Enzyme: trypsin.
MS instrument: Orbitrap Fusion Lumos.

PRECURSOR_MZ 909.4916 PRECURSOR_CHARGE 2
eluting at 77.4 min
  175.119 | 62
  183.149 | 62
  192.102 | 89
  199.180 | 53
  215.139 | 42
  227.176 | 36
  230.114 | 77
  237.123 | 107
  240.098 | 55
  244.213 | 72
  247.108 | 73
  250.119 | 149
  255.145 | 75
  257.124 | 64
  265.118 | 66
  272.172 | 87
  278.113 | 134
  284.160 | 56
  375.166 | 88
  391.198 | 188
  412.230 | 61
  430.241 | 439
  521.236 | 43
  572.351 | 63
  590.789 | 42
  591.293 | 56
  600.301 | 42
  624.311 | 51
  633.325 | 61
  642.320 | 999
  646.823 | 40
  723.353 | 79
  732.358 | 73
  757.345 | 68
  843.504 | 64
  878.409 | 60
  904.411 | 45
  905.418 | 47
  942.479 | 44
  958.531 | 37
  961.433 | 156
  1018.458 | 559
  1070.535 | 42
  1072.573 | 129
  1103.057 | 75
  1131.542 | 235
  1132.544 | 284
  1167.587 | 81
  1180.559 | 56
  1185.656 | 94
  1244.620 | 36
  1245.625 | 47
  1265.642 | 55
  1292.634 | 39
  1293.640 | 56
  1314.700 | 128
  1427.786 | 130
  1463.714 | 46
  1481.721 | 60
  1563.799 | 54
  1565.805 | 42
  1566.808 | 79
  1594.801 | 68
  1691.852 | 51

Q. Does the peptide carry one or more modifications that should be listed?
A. No reportable modification.

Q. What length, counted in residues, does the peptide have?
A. It has 16 residues.

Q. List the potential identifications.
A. NYIIELNDSAIGLVQR
How sure: 0.99

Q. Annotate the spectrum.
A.
y1 175.119
a2 250.119
b2 278.113
b3 391.198
y5 572.351
b5 633.325
y8 843.504
y9 958.531
y10 1072.573
y11 1185.656
y12 1314.700
y13 1427.786
Probable co-eluting peptide: YTQQGGSRPFGISTLIGGFDPDGTPR/3 at m/z 908.79, with b2 265.118, y2 272.172, y4 430.241, b4 521.236, y6 642.320, y7 757.345, b8 878.409, y8 904.411, y9 961.433, y10 1018.458, y11 1131.542, y12 1244.620, b12 1292.634